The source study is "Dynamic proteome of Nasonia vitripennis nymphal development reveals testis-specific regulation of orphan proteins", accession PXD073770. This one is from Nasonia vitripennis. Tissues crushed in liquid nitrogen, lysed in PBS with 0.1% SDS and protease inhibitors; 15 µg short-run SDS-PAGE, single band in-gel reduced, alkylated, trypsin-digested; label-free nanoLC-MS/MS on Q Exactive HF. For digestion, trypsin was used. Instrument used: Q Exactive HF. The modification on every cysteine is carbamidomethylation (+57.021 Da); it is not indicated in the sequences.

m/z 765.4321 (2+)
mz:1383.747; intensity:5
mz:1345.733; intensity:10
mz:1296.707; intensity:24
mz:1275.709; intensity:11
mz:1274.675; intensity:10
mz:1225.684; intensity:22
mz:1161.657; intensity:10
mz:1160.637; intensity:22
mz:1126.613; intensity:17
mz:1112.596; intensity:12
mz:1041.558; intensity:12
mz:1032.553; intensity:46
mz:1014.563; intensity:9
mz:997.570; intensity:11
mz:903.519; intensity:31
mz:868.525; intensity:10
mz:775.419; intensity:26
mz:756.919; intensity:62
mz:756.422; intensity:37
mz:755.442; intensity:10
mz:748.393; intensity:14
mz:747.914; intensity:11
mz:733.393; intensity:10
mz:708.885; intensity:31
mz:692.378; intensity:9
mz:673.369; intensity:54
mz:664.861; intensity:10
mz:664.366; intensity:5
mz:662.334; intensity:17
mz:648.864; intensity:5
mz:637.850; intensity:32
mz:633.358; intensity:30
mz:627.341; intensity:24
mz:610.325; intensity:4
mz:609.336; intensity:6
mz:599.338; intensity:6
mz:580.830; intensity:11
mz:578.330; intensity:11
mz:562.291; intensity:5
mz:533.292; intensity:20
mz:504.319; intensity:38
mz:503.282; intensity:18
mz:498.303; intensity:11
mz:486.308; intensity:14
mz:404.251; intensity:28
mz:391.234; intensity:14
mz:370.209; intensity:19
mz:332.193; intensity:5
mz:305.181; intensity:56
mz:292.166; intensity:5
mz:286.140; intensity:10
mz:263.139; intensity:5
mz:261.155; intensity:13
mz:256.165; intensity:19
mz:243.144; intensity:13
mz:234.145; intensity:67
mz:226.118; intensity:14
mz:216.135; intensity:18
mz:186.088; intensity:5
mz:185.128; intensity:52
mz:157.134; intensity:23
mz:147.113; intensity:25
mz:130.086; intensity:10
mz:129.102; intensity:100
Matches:
  LAANKEKLEEVASK: confident
Formula: C66H116N18O23 | Calculated monoisotopic mass: 1528.8461 Da | Mass error: +2.3 ppm | Share of listed intensity explained: 76% | Bonds covered: 13 of 13 | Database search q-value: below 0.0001
Labelled peaks:
129.102  y1-H2O
130.086  y1-NH3
147.113  y1
157.134  a2
185.128  b2
186.088  internal-AN
216.135  y2-H2O
234.145  y2
243.144  internal-NK
256.165  b3
305.181  y3
370.209  b4
404.251  y4
498.303  b5
533.292  y5
580.830  y10++
609.336  b6-H2O
610.325  b6-NH3
627.341  b6
637.850  y11++
648.864  b12++
662.334  y6
664.366  y12-H2O++
664.861  y12-NH3++
673.369  y12++
692.378  b13++
708.885  y13++
755.442  b7
756.422  precursor-H2O++
756.919  precursor-NH3++
775.419  y7
868.525  b8
903.519  y8
997.570  b9
1032.553  y9
1126.613  b10
1225.684  b11
1296.707  b12
1345.733  y12
1383.747  b13